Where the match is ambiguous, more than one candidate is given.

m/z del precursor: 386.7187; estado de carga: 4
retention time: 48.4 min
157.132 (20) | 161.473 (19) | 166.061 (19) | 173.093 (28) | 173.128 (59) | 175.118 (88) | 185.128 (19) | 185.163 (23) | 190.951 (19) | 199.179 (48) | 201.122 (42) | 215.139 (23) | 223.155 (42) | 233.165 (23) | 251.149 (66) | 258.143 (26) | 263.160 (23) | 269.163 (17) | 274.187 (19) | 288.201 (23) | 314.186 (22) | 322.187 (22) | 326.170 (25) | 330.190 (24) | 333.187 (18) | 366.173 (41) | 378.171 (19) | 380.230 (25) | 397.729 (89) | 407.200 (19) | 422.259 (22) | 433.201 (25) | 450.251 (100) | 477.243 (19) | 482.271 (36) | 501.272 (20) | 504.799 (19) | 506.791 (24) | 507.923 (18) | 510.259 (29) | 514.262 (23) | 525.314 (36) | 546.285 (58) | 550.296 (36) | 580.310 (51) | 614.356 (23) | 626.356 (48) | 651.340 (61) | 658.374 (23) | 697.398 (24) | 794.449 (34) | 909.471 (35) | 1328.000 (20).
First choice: VTAIHIDPATHLQK - high
Error: -4.0 ppm
Bonds covered: 8 of 13
Residues whose order the peaks leave open: A3-I4, H5-I6, H11-K14
Ions assigned:
  397.729 y7^2
  173.128 a2
  580.310 y10^2
  626.356 y5
  201.122 b2
  366.173 int. HID
  482.271 y13^3
  525.314 y4
  909.471 y8
  794.449 y7
  258.143 y2-NH3
  326.170 int. IDP
  697.398 y6
  263.160 y4^2
  322.187 int. AIH
  501.272 b10-H2O^2
  407.200 int. PATH

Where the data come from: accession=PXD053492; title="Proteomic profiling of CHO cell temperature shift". The biological source of the sample is Cricetulus griseus. Conditions of this sample: strain: CHO-K1 (monoclonal antibody producing); material: cells; medium: SFM-II; treatment: temperature shift to 31 °C. Proteolysis was carried out with trypsin. MS/MS on Orbitrap Eclipse, fragmentation by HCD.